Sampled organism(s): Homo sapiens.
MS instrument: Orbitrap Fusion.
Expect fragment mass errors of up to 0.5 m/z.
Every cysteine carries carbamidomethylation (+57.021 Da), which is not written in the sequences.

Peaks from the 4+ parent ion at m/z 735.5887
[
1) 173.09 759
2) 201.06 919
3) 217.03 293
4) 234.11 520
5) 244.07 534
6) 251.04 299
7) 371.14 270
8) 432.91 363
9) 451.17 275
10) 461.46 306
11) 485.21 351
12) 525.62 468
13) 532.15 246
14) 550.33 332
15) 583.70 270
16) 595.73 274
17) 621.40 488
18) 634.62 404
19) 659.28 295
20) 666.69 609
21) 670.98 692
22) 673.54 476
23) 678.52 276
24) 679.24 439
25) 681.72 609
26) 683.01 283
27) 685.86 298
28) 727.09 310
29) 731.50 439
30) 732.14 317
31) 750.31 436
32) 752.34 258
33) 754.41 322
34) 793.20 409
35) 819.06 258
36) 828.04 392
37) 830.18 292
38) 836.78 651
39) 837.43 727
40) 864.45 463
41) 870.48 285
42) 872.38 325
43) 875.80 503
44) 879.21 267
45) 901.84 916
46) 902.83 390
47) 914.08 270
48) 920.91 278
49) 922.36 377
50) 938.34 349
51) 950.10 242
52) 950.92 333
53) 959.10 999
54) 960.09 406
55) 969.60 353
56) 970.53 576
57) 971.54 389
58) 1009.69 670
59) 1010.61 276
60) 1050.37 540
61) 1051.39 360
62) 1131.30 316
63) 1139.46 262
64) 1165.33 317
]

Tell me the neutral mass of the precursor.
Applying (m/z − 1.00728) × 4 yields 2938.326 Da.

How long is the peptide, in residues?
It has 26 residues.

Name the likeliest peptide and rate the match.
{"AENK[Label:13C(6)15N(2)]VENETDEGDK[Label:13C(6)15N(2)]AQDGENEK[Label:13C(6)15N(2)]NSEK[Label:13C(6)15N(2)]": "firm, 99%"}

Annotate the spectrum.
371.14: y3
485.21: y4
621.40: y5
750.31: y6
864.45: y7
1050.37: y9
1165.33: y10
583.70: y10++
683.01: y12++
836.78: y15++
901.84: y16++
959.10: y17++
1009.69: y18++
673.54: y18+++
1131.30: y20++
754.41: y20+++
875.80: y23+++
914.08: y24+++
201.06: b2
451.17: b4
550.33: b5
679.24: b6
793.20: b7
922.36: b8
819.06: b22+++
950.10: y17-H2O++
532.15: b5-H2O
173.09: a2
879.21: b16-H2O++ or b16-NH3++
1051.39: y9 isotope

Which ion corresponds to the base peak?
Peak m/z 959.10 -> y17++: the last 17 residues (DEGDKAQDGENEKNSEK), charge 2+.

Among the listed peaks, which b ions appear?
b2, b4, b5, b6, b7, b8 and b22.

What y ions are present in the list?
y3, y4, y5, y6, y7, y9, y10, y12, y15, y16, y17, y18, y20, y23 and y24.